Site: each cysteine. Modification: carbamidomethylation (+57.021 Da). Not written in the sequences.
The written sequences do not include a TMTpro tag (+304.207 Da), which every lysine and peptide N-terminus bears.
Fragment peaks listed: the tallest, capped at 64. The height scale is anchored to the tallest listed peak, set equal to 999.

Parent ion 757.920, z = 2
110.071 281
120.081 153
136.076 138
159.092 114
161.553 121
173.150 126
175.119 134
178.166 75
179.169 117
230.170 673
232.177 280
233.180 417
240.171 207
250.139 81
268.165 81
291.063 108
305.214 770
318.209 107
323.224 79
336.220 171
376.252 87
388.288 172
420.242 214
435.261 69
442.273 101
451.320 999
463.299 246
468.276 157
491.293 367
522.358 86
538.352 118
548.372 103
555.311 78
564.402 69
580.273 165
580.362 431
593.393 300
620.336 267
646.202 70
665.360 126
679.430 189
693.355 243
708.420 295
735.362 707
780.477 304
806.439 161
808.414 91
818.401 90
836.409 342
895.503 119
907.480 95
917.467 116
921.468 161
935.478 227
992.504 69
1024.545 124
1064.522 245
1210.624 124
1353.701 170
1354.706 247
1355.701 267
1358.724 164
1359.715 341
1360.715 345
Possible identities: {"WEDTVEK": 0.99}
Modified residues: only the fixed ones | Intensity explained: 43% | Cleavages seen: 6 of 6 | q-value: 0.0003 | Protein: Nestin (NES, P48681) | Residues: 951-957 | Organism: Homo sapiens | Neutral mass: 1513.825 Da
Ion assignments: {"y1": 451.320, "intact tag": 305.214, "b3": 735.362, "y2": 580.362, "b1": 491.293, "b4": 836.409, "y4": 780.477, "b2": 620.336, "a1": 463.299, "b6": 1064.522, "b5": 935.478, "y3": 679.430, "y6": 1024.545, "y5": 895.503, "b5-H2O": 917.467, "imm W": 159.092, "a5": 907.480, "a4": 808.414, "b4-H2O": 818.401}

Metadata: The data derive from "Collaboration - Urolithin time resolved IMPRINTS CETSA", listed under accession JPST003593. The sample comes from Homo sapiens. Conditions of this sample: strain: HEK293; material: cells; fraction: 8. Cleaved with trypsin. Acquisition: HCD on Q Exactive.